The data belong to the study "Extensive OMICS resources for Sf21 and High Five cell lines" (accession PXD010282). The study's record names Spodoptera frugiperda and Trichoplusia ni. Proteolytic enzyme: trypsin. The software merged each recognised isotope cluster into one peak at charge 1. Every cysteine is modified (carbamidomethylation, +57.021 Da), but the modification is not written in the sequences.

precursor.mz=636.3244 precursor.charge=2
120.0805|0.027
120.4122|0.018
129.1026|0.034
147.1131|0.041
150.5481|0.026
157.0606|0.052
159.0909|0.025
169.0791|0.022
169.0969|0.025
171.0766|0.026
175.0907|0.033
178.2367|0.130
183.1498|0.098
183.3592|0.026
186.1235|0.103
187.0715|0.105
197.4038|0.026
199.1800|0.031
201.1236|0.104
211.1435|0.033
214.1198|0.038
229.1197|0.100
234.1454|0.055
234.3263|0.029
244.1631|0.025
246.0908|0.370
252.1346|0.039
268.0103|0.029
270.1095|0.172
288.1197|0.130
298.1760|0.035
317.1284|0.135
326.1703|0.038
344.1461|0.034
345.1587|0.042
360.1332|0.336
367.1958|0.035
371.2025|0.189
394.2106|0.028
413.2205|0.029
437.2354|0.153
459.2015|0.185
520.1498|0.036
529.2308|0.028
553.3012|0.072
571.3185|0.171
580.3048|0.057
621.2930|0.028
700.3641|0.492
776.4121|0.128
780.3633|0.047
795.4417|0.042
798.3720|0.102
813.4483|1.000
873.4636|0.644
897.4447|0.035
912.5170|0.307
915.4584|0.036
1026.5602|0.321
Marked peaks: {"y1 +K": 147.11, "y2 +S": 234.15, "y3 +H": 371.20, "y5 +SL": 571.32, "y6 +E": 700.36, "y7 +I": 813.45, "y8 +V": 912.52, "y9 +N": 1026.56, "b2 +[+43.0058]-AM": 246.09, "b3 +N": 360.13, "b4 +V": 459.20, "y1-H2O": 129.10, "y7-H2O": 795.44, "internal NV-CO": 186.12, "internal SL": 201.12, "internal NV": 214.12, "internal MNV": 345.16}
ID: [+43.0058]-AMNVIESLHSK
Match confidence: 85%
Formula: C53H90N16O18S | Monoisotopic mass: 1270.6340 Da | Cleavages seen: 8 of 10 | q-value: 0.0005 | Residues whose order the peaks leave open: A1-M2, S7-L8